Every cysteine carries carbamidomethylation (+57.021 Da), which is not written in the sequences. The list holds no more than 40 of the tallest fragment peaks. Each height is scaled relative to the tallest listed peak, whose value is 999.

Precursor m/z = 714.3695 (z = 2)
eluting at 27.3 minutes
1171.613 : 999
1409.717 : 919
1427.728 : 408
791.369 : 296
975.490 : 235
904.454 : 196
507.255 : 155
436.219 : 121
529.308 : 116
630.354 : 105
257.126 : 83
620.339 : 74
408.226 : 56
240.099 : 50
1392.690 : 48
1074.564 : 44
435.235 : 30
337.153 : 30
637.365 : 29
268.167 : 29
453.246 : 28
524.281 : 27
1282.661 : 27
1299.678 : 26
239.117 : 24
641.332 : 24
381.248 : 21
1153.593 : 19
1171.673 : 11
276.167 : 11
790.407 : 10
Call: no confident match

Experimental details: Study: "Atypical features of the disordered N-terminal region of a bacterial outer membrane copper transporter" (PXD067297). organism=Caulobacter vibrioides NA1000. Recorded for this sample: strain: NA1000; medium: PYE. Proteins were digested with trypsin. MS instrument: timsTOF Pro.